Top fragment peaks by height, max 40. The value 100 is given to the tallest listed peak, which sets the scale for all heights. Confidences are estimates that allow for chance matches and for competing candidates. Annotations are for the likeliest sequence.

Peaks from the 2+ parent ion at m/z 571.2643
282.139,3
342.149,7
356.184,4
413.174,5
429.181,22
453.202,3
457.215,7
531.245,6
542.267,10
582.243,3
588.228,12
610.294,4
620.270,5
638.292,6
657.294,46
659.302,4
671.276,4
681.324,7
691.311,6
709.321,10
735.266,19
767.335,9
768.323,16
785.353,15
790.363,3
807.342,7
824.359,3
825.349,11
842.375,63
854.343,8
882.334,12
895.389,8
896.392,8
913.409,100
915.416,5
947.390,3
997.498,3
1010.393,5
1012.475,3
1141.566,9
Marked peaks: 282.14 b3-H2O, 342.15 y2, 356.18 VAGQ internal, 413.17 y7-NH3(2+), 429.18 y3, 453.20 DISH internal, 457.22 y8(2+), 542.27 y4, 582.24 b6-H2O, 657.29 y5, 767.34 y6-H2O, 768.32 y6-NH3, 785.35 y6, 824.36 y7-H2O, 825.35 y7-NH3, 842.38 y7, 895.39 y8-H2O, 896.39 y8-NH3, 913.41 y8, 1012.48 y9
Top hit: EVAGQDISHW (0.99)
Modified residues: none
Formula: C50H72N14O17
Share of listed intensity explained: 72%
Protein match: Cytochrome b5 domain-containing protein 1 (CYB5D1, Q6P9G0)
Location: 63-72

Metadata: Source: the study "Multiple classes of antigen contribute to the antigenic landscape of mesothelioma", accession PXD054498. Sample species: Homo sapiens. Pleural effusion cells lysed; HLA class I complexes immunoprecipitated with W6/32 on Protein A resin, eluted with 10% acetic acid, filtered through a 5 kDa cutoff; Evosep One Whisper 20 SPD, timsTOF Pro 2 DDA with iRT peptides. Sample details: material: pleural effusion cells; clinical group: epithelioid malignant pleural mesothelioma; extract: HLA class I peptides (W6/32 immunoprecipitation). The peptides under study were measured in the absence of a protease digestion step. Source instrument: Bruker Daltonics timsTOF series.